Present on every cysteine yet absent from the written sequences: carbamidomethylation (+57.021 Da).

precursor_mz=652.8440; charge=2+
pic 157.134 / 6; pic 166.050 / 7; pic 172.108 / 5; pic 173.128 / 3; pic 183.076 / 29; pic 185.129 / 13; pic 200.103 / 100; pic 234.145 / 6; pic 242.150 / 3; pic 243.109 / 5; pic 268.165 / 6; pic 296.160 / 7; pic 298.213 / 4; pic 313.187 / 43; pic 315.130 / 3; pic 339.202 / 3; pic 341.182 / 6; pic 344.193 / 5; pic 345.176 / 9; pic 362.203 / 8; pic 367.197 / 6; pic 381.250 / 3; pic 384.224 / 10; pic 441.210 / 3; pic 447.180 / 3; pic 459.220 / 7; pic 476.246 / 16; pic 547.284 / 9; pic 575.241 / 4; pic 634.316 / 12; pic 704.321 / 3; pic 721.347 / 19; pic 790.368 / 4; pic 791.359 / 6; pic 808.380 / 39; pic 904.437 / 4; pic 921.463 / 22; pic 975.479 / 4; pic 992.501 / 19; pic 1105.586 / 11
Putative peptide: AQLALSSSANQSK, probability 99%
Matched intensity: 92%; Bonds covered: 10 of 12; Measured neutral mass: 1303.673 Da
Peak assignments: 157.134 int LA-CO; 172.108 a(2); 183.076 b(2)-NH3; 185.129 int LA; 200.103 b(2); 234.145 y(2); 242.150 int QL; 243.109 int NQ; 296.160 b(3)-NH3; 298.213 int LAL; 313.187 b(3); 344.193 y(3)-H2O; 345.176 y(3)-NH3; 362.203 y(3); 367.197 b(4)-NH3; 384.224 b(4); 459.220 y(4)-NH3; 476.246 y(4); 547.284 y(5); 634.316 y(6); 704.321 y(7)-NH3; 721.347 y(7); 790.368 y(8)-H2O; 791.359 y(8)-NH3; 808.380 y(8); 904.437 y(9)-NH3; 921.463 y(9); 975.479 y(10)-NH3; 992.501 y(10); 1105.586 y(11)

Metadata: The sample: run type: standard. Fragmented by HCD. The peptides are synthetic standards.